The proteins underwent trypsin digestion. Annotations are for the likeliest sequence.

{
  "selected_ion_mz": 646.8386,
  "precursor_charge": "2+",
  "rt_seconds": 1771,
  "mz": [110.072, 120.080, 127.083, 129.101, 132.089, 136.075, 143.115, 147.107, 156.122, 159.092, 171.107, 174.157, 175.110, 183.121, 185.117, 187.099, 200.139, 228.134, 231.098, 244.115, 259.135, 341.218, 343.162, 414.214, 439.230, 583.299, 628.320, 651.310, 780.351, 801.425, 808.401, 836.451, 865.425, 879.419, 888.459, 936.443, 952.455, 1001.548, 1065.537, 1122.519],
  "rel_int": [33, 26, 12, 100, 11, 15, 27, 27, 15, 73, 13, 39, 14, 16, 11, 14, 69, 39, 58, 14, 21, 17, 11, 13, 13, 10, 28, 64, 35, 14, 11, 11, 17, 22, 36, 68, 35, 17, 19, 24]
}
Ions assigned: 808.401 y7, 865.425 y8, 952.455 y9, 1065.537 y10, 228.134 b2, 341.218 b3, 129.101 y1-H2O, 801.425 y8-CH4SO, 888.459 y9-CH4SO, 200.139 a2, 120.080 imm(F)
Peptide: NLLSGPQFAAM(ox)K
Estimated probability: 90%
Mods: oxidation on M11
Calculated monoisotopic mass: 1291.6595 Da
Intensity explained: 34%
Cleavages seen: 4 of 11
Order taken from the database: N1-L2, P6-K12
Likely also present: AVWGVEPDYTR/2 at m/z 646.82, with 414.214 b4, 439.230 y3, 651.310 y5, 780.351 y6, 879.419 y7, 936.443 y8, 1122.519 y9